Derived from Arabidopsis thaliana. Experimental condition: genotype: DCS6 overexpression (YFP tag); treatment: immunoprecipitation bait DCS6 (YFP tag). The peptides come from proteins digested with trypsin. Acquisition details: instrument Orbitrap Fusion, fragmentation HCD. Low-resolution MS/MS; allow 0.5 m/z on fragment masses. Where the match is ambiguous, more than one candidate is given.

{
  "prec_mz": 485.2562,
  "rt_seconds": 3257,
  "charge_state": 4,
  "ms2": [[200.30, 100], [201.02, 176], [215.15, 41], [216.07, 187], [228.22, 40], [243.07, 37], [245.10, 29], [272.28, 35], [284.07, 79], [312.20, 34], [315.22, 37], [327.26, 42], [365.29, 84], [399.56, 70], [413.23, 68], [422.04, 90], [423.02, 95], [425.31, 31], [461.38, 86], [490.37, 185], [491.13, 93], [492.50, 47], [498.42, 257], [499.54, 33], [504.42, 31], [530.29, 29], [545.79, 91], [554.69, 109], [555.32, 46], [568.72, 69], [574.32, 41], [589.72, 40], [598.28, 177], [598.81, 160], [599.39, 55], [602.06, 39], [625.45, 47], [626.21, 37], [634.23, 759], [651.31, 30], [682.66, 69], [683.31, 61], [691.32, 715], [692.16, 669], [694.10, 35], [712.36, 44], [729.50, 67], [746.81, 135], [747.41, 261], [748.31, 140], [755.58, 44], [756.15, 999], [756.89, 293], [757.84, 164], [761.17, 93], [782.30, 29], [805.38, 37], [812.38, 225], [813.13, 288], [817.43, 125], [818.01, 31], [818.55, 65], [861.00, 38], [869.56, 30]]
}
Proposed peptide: VTNLEDASEHIGEVLRR
Reliability: firm
Modified residues: none | Molecular formula: C81H136N26O29 | Calculated monoisotopic mass: 1936.9967 Da | Share of listed intensity explained: 47% | Bonds covered: 10 of 16 | Order not shown by the fragments: V1-T2, G12-R17
Assigned peaks: 201.02 (b2) | 315.22 (b3) | 365.29 (y6++) | 422.04 (y7++) | 423.02 (y11+++) | 461.38 (y12+++) | 490.37 (y8++) | 545.79 (y9-H2O++) | 554.69 (y9++) | 598.28 (y10++) | 634.23 (y11++ or b12++) | 691.32 (y12++) | 729.50 (y6) | 756.15 (y13++) | 812.38 (y14++ or b8-H2O) | 869.56 (y15++)